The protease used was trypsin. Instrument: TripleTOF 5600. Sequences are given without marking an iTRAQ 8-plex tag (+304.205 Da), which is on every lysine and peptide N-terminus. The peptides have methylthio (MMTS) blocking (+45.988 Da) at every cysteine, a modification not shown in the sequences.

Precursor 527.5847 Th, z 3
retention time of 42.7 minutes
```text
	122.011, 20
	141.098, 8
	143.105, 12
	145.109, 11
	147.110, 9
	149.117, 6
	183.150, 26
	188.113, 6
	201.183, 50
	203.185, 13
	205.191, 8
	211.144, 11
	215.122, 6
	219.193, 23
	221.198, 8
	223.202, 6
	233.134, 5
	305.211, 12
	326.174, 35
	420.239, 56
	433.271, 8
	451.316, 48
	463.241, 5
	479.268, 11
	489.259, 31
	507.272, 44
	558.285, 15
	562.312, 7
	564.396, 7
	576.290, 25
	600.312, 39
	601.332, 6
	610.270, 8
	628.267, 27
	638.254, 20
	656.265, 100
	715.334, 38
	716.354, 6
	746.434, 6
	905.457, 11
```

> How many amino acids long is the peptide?
It has 8 residues.

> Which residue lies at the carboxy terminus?
K, lysine.

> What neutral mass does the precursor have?
From (m/z − 1.00728) × 3 we get 1579.732 Da.

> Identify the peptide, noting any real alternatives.
DSCPLDCK
Est. probability: 0.99

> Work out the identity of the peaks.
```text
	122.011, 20 unassigned
	141.098, 8 unassigned
	143.105, 12 unassigned
	145.109, 11 unassigned
	147.110, 9 unassigned
	149.117, 6 unassigned
	183.150, 26 unassigned
	188.113, 6 unassigned
	201.183, 50 unassigned
	203.185, 13 unassigned
	205.191, 8 unassigned
	211.144, 11 int PL
	215.122, 6 unassigned
	219.193, 23 unassigned
	221.198, 8 unassigned
	223.202, 6 unassigned
	233.134, 5 unassigned
	305.211, 12 tag ion
	326.174, 35 unassigned
	420.239, 56 b1
	433.271, 8 unassigned
	451.316, 48 y1
	463.241, 5 y5++
	479.268, 11 unassigned
	489.259, 31 b2-H2O
	507.272, 44 b2
	558.285, 15 unassigned
	562.312, 7 unassigned
	564.396, 7 unassigned
	576.290, 25 unassigned
	600.312, 39 y2
	601.332, 6 unassigned
	610.270, 8 unassigned
	628.267, 27 a3
	638.254, 20 b3-H2O
	656.265, 100 b3
	715.334, 38 y3
	716.354, 6 unassigned
	746.434, 6 unassigned
	905.457, 11 unassigned
```

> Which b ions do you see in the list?
b1, b2 and b3.